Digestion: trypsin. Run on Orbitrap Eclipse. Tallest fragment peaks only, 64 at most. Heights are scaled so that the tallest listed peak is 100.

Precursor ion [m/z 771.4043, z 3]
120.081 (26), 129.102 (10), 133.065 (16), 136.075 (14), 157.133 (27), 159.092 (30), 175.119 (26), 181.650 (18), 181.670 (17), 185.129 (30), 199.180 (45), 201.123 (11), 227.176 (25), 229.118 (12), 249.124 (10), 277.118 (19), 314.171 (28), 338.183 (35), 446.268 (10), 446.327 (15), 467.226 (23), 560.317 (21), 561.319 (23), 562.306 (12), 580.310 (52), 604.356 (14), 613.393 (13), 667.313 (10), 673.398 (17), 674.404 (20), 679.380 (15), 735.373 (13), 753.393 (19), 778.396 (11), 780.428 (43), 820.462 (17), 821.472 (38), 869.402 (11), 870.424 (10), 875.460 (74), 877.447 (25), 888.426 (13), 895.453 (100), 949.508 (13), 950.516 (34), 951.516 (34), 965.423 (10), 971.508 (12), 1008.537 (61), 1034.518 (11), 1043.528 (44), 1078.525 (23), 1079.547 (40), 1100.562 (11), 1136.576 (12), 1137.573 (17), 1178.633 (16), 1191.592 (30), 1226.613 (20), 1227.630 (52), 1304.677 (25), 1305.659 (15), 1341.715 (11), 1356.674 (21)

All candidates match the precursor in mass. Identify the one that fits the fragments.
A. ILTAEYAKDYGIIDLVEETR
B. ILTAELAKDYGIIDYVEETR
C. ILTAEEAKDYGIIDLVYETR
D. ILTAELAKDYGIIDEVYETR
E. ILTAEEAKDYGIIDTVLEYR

The answer is E. Matching b and y ions: 3 for A, 4 for B, 12 for C, 4 for D and 16 for E.

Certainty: 0.99
Annotation:
imm. Y	136.075
y1	175.119
a2	199.180
internal TV	201.123
b2	227.176
internal ID	229.118
y2	338.183
y3	467.226
y9++	561.319
y4-H2O	562.306
y4	580.310
y5	679.380
y6	780.428
y7-H2O	877.447
y7	895.453
b9	971.508
y8	1008.537
y18-H2O++	1034.518
y18++	1043.528
y10	1178.633
b11	1191.592
b12	1304.677
y11	1341.715
Looks chimeric with: LAEFEEFLNGTLR (2+, m/z 769.90): b2 185.129, b3 314.171, y5 560.317, y6 673.398, y8 949.508